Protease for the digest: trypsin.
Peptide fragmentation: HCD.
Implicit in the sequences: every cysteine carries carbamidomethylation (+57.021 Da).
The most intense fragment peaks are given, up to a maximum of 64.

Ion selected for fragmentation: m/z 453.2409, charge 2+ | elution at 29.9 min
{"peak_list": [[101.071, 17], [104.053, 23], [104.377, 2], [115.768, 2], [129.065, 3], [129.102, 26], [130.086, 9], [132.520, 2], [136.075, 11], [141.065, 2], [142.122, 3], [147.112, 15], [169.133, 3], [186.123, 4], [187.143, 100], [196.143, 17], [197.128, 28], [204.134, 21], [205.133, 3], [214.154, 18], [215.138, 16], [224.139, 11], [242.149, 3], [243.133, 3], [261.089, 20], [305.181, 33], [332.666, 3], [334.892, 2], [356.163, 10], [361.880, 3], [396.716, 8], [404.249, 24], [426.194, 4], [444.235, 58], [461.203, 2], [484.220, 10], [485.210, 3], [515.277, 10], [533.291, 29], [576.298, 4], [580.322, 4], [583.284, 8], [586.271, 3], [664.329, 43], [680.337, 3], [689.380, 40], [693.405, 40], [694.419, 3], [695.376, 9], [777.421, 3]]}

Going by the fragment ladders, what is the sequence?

The precursor at m/z 453.2409, charge 2+, has a neutral mass of 904.467 Da.

Stepping through the y ions from the C-terminus, beginning from water plus a proton (19.018):
y1 147.112: +128.094 = K
y2 204.134: +57.022 = G
y3 305.181: +101.047 = T
y4 404.249: +99.068 = V
y5 533.291: +129.042 = E
y6 664.329: +131.038 = M
y7 777.421: +113.092 = L/I
Beyond the last y ion, up to the whole peptide (MH+): 128.05 = Q

The spectrum is assigned to QLMEVTGK, calculated mass 904.469 Da. The masses do not tell L from I, so that choice is not read from the ladders.

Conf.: 0.99
What each peak is: 101.071 a1 | 104.053 Imm-M | 129.102 y1-H2O | 130.086 y1-NH3 | 147.112 y1 | 186.123 y2-H2O | 204.134 y2 | 214.154 a2 | 224.139 b2-H2O | 242.149 b2 | 261.089 internal ME | 305.181 y3 | 332.666 y6++ | 356.163 b3-NH3 | 404.249 y4 | 444.235 prec-H2O++ | 461.203 internal MEVT | 484.220 b4-H2O | 485.210 b4-NH3 | 515.277 y5-H2O | 533.291 y5 | 583.284 b5-H2O | 664.329 y6 | 777.421 y7